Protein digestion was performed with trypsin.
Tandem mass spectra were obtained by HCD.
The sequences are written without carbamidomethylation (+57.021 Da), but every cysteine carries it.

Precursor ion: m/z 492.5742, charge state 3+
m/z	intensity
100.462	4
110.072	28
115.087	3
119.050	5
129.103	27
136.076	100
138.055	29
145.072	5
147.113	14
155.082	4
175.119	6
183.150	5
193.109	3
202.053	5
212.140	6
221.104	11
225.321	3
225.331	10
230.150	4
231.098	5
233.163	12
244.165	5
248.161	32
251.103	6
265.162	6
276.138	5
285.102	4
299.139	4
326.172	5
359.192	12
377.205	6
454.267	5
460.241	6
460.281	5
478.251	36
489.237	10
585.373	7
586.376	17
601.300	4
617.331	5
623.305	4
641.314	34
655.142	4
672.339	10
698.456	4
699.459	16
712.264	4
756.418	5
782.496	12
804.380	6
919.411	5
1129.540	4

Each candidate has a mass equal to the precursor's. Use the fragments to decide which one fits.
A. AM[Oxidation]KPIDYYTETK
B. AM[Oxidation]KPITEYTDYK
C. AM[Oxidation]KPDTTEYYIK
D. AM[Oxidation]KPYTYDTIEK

A. Looking at matched b and y ions, we get 9 for A, 3 for B, 2 for C and 2 for D.

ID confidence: 99%
Annotation: 129.103 is y(1)-H2O+; 136.076 is imm. Y; 147.113 is y(1)+; 155.082 is b(2)-CH4SO+; 230.150 is y(2)-H2O+; 231.098 is TE internal; 248.161 is y(2)+; 276.138 is M[Oxidation]K internal; 326.172 is PID internal; 359.192 is y(3)-H2O+; 377.205 is y(3)+; 454.267 is KPID internal; 460.241 is y(4)-H2O+; 478.251 is y(4)+; 489.237 is PIDY internal; 623.305 is y(5)-H2O+; 641.314 is y(5)+; 672.339 is b(6)+; 804.380 is y(6)+; 919.411 is y(7)+; 1129.540 is y(9)+